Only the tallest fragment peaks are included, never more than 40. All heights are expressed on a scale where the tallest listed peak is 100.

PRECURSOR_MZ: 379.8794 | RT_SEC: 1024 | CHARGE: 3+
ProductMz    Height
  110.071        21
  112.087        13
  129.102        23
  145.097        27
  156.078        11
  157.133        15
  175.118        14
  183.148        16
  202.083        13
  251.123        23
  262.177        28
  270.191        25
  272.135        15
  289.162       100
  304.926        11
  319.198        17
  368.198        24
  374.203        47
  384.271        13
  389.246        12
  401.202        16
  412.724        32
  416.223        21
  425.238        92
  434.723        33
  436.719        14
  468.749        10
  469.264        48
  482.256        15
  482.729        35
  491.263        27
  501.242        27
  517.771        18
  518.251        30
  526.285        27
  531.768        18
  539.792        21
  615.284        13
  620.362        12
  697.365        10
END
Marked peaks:
112.087  imm(R-17)
175.118  y1
251.123  y4^2+
262.177  b4^2+
270.191  b2
272.135  y2-17
289.162  y2
319.198  b5^2+
374.203  parent-17^3+
425.238  b7^2+
434.723  y7^2+
482.256  b8^2+
491.263  y8^2+
501.242  y4
615.284  y5
620.362  b5-17
Sequence: RIPRNPDNR
Estimated confidence: confident, 99%
Elemental formula: C46H80N20O14 | Monoisotopic mass: 1136.6163 Da | Mass error: +0.1 ppm | Bond coverage: 6 of 8 | Protein: Protein diaphanous homolog 2 (DIAPH2, O60879) | Neutral mass: 1136.616 Da | Stretches of unproven order: P3-R4, P6-D7

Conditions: Source organism: Homo sapiens. Protease used: trypsin. The data were collected using HCD fragmentation.